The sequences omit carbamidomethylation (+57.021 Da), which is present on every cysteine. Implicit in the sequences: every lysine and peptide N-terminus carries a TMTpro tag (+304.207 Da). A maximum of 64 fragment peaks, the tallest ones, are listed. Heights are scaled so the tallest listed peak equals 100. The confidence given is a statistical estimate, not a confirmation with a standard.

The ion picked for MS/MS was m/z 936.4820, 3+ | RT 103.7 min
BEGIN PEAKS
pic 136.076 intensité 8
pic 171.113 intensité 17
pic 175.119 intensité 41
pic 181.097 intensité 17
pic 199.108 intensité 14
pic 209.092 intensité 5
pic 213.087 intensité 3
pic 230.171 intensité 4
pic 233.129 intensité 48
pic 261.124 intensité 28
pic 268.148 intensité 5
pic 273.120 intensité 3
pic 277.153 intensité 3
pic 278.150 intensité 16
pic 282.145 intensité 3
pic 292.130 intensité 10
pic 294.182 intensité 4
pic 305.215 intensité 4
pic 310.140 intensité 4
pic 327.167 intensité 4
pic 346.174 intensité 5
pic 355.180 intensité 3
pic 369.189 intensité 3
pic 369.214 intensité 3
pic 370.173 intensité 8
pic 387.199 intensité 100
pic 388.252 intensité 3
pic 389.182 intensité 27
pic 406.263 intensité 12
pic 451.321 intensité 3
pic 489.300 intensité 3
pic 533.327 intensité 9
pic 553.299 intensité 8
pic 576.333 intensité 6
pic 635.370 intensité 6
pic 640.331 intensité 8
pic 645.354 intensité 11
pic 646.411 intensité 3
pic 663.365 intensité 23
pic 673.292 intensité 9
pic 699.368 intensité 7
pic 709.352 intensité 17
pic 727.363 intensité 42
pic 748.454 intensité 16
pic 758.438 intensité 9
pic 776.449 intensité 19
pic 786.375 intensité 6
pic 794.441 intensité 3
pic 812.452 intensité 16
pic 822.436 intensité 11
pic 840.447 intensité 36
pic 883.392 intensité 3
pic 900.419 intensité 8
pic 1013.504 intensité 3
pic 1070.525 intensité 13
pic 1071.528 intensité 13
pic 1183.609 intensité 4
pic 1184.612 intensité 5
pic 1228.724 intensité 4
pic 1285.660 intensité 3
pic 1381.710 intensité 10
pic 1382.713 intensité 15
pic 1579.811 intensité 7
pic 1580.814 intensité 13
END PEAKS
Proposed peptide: TM[Oxidation]SSIPYQPTPTLGLNLGNDPDR
Confidence: 0.99
Mods: oxidation on M2
Bonds covered: 15 of 22
Peak assignments:
BEGIN PEAKS
pic 136.076 intensité 8 = imm(Y)
pic 171.113 intensité 17 = int LG
pic 175.119 intensité 41 = y1+
pic 181.097 intensité 17 = int PT-H2O
pic 199.108 intensité 14 = int PT
pic 209.092 intensité 5 = none
pic 213.087 intensité 3 = int DP
pic 230.171 intensité 4 = none
pic 233.129 intensité 48 = int PY-CO
pic 261.124 intensité 28 = int PY
pic 268.148 intensité 5 = none
pic 273.120 intensité 3 = y2-NH3+
pic 277.153 intensité 3 = none
pic 278.150 intensité 16 = none
pic 282.145 intensité 3 = none
pic 292.130 intensité 10 = int YQ
pic 294.182 intensité 4 = none
pic 305.215 intensité 4 = tag ion
pic 310.140 intensité 4 = none
pic 327.167 intensité 4 = int QPT
pic 346.174 intensité 5 = none
pic 355.180 intensité 3 = none
pic 369.189 intensité 3 = y3-H2O+
pic 369.214 intensité 3 = int PTLG
pic 370.173 intensité 8 = y3-NH3+
pic 387.199 intensité 100 = y3+
pic 388.252 intensité 3 = none
pic 389.182 intensité 27 = int PYQ
pic 406.263 intensité 12 = b1+
pic 451.321 intensité 3 = none
pic 489.300 intensité 3 = b2-CH4SO+
pic 533.327 intensité 9 = none
pic 553.299 intensité 8 = b2+
pic 576.333 intensité 6 = b3-CH4SO+
pic 635.370 intensité 6 = none
pic 640.331 intensité 8 = b3+
pic 645.354 intensité 11 = none
pic 646.411 intensité 3 = none
pic 663.365 intensité 23 = b4-CH4SO+
pic 673.292 intensité 9 = y6+
pic 699.368 intensité 7 = a4+
pic 709.352 intensité 17 = b4-H2O+
pic 727.363 intensité 42 = b4+
pic 748.454 intensité 16 = none
pic 758.438 intensité 9 = none
pic 776.449 intensité 19 = b5-CH4SO+
pic 786.375 intensité 6 = y7+
pic 794.441 intensité 3 = none
pic 812.452 intensité 16 = a5+
pic 822.436 intensité 11 = b5-H2O+
pic 840.447 intensité 36 = b5+
pic 883.392 intensité 3 = y8-NH3+
pic 900.419 intensité 8 = y8+
pic 1013.504 intensité 3 = y9+
pic 1070.525 intensité 13 = y10+
pic 1071.528 intensité 13 = y10+ iso1
pic 1183.609 intensité 4 = y11+
pic 1184.612 intensité 5 = y11+ iso1
pic 1228.724 intensité 4 = none
pic 1285.660 intensité 3 = none
pic 1381.710 intensité 10 = y13+
pic 1382.713 intensité 15 = y13+ iso1
pic 1579.811 intensité 7 = y15+
pic 1580.814 intensité 13 = y15+ iso1
END PEAKS

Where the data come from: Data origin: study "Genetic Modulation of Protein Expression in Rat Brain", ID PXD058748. Sample source (organism): Rattus norvegicus. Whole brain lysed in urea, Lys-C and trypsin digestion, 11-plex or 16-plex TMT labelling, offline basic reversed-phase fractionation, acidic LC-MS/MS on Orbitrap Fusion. Sample details: material: whole brain. enzyme=trypsin. Spectra from Orbitrap Fusion, fragmentation method HCD.